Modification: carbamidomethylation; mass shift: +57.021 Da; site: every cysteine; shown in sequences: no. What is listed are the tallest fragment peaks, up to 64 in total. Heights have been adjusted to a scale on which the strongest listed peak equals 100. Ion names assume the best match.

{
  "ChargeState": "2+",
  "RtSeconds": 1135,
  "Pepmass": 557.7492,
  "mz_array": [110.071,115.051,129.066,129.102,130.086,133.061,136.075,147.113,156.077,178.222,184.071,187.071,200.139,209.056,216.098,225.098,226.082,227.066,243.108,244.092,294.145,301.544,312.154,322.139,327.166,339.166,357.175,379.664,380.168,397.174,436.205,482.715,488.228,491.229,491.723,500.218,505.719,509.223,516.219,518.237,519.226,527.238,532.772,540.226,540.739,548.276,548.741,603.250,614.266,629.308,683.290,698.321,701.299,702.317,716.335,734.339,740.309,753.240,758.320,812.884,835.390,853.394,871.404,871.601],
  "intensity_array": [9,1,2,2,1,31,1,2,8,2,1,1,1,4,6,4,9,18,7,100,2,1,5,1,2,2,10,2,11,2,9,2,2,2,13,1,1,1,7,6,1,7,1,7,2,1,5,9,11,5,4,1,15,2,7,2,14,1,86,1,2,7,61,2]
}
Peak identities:
110.071,imm(H)
156.077,y1
216.098,a2
225.098,y2-18
226.082,b2-18
227.066,b2-17
243.108,y2
244.092,b2
322.139,int SSF
339.166,b3-18
357.175,b3
379.664,y7^2
380.168,y3
397.174,b4-17
436.205,y8^2
491.723,y9-18^2
509.223,y4-18
527.238,y4
548.741,parent-18^2
614.266,y5
683.290,y6-18
701.299,y6
740.309,y7-18
758.320,y7
853.394,y8-18
871.404,y8
Rank 1: NELGSSFHSH, low, 60%; else DQLGSSFHSH, very low, 25%
Observed mass: 1113.484 Da

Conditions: The sample: run type: standard; material: synthetic tryptic peptide pool. Instrument: Orbitrap Fusion ETD (fragmentation by HCD). The peptides are synthetic standards.